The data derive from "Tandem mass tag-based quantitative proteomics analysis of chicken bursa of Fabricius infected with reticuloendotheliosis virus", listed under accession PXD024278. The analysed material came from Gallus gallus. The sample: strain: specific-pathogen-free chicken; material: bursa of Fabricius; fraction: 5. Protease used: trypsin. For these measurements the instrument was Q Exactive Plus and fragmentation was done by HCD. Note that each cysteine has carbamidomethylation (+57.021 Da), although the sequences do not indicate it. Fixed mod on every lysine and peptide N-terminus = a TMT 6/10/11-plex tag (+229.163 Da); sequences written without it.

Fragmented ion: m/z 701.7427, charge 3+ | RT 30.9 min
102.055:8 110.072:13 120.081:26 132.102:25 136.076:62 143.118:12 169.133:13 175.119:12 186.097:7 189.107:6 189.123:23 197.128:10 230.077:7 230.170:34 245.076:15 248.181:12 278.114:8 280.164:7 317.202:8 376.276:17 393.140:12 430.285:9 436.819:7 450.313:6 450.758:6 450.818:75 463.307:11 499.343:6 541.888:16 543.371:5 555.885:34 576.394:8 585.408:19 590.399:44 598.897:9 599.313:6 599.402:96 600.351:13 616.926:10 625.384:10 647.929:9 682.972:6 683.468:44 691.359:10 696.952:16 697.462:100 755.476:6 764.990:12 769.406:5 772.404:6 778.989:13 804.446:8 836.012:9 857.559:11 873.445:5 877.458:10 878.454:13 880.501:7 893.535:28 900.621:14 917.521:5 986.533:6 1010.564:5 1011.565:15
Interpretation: SILKPLSPVYNDEGL [secure, 99%]
PTMs: only the fixed ones
Share of listed intensity explained: 61%
Cleavages seen: 14 of 14
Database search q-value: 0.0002
Stretches of unproven order: none
Peak assignments: 697.46: b(9)^2+; 599.40: b(7)^2+; 450.82: b(4)^2+; 136.08: immonium Y; 590.40: b(7)-18^2+; 230.17: intact tag; 555.89: b(6)^2+; 893.54: b(12)^2+; 132.10: y(1); 189.12: y(2); 245.08: int(DE); 900.62: b(4); 169.13: int(PV-28); 778.99: b(10)^2+; 393.14: int(YND); 197.13: int(PV); 430.29: b(2); 836.01: b(11)^2+; 647.93: b(8)^2+; 317.20: b(1); 278.11: int(YN); 102.06: immonium E; 230.08: int(ND); 499.34: b(5)^2+; 543.37: b(3)